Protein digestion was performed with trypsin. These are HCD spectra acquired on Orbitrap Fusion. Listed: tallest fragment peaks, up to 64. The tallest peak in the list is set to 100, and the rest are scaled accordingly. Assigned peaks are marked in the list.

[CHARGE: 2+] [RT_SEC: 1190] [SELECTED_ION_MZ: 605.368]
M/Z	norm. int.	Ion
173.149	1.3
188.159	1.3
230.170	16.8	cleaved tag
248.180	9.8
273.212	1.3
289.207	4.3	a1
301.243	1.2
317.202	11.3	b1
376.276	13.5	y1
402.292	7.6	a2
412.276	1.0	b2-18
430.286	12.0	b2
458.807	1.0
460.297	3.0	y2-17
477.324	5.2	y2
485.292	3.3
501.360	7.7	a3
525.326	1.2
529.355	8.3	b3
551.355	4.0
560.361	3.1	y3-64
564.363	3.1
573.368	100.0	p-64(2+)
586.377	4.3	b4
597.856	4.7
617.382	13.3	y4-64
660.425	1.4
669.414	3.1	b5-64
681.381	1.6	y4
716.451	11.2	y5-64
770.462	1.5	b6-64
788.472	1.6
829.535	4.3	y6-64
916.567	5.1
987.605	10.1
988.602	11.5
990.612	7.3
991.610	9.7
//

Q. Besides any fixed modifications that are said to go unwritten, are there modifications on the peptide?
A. Yes, a TMT 6/10/11-plex tag on the N-terminus, oxidation on M5 and a TMT 6/10/11-plex tag on K7.

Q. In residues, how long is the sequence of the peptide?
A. Its length is 7 residues.

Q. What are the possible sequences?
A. [TMT6plex]-SIVGM[Oxidation]TK[TMT6plex]
Reliability: 99%

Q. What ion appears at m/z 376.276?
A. You are looking at y1 at m/z 376.276, which corresponds to the last residue (K), charge 1+.

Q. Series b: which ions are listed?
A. b1, b2, b3 and b4.

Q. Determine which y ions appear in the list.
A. y1, y2 and y4.

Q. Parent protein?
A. Sorting nexin-2 (Snx2, F7ENB2), residues 212 to 218; it is shared, with other genes numbering 1.